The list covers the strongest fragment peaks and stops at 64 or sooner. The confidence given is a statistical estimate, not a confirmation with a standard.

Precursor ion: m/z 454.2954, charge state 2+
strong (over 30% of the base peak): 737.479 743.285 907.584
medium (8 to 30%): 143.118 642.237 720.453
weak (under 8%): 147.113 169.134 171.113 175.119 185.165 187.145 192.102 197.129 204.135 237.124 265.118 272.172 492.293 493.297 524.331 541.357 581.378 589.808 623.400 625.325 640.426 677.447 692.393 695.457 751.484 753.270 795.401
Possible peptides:
1. GIPVLRPR | 99%
Calculated monoisotopic mass: 906.5763 Da
Error: -0.1 ppm
Backbone bonds with an ion: 5 of 7
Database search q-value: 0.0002
From protein: rRNA methyltransferase 1, mitochondrial (Mrm1, Q99J25)
Residues: 94-101
Precursor neutral mass: 906.576 Da
Ion assignments:
a(2) 143.118
int. PV-CO 169.134
b(2) 171.113
y(1) 175.119
int. PV 197.129
y(2) 272.172
y(4)-NH3 524.331
y(4) 541.357
y(5)-NH3 623.400
y(5) 640.426
y(6)-NH3 720.453
y(6) 737.479
p 907.584

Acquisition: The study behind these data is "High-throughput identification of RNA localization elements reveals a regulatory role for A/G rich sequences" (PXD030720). The biological source of the sample is Mus musculus. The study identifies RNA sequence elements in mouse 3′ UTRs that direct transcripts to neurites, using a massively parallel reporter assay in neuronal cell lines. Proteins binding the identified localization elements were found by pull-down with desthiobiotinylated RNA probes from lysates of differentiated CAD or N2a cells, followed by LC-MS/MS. Sample details: material: RNA pull-down eluate from differentiated neuronal cell lysate; extract: desthiobiotinylated RNA affinity purification. Protein digestion was performed with trypsin. The mass spectrometer used for acquisition was Q Exactive HF. Multiply charged fragments may be listed at their singly charged m/z, since the data were charge-deconvoluted.